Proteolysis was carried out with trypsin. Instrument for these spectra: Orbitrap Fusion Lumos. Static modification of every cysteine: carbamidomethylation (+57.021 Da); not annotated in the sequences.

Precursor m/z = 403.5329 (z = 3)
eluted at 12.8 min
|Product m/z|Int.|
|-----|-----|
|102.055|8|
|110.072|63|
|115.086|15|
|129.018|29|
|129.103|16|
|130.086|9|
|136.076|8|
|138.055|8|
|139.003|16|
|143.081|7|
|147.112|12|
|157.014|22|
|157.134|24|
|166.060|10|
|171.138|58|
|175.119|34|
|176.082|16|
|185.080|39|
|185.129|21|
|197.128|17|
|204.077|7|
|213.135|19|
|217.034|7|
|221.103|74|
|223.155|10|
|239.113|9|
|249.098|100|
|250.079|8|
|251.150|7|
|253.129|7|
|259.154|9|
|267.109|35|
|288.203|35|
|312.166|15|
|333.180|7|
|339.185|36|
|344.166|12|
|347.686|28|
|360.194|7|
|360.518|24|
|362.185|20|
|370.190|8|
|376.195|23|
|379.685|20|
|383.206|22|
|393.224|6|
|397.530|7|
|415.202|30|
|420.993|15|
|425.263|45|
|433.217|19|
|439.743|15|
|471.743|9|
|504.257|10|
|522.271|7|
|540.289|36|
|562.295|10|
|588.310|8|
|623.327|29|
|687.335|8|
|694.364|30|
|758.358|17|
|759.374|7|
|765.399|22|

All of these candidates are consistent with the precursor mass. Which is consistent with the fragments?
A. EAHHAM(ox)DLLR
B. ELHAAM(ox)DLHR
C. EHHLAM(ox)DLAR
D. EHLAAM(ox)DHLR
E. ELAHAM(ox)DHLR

D fits best. The number of matched b and y ions is 2 for A, 10 for B, 3 for C, 12 for D and 10 for E.

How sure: very high
Fragment matches: y1 (175.119), y2 (288.203), y3 (425.263), y3++ (213.135), y4 (540.289), y5++ (344.166), y6 (758.358), y6++ (379.685), y7++ (415.202), y8++ (471.743), y9+++ (360.518), b2 (267.109), b5 (522.271), y5-CH4SO (623.327), y5-CH4SO++ (312.166), y6-CH4SO (694.364), y6-CH4SO++ (347.686), y7-CH4SO (765.399), y7-CH4SO++ (383.206), y8-CH4SO++ (439.743), b2-H2O (249.098), b3-H2O (362.185), b4-H2O (433.217), b5-H2O (504.257), a1 (102.055), a2 (239.113), precursor-H2O+++ (397.530), internal AA-CO (115.086), internal AA (143.081), internal LA-CO (157.134), internal LA (185.129), internal HL-CO (223.155), internal HL (251.150), internal HLAA (393.224), Imm-H (110.072)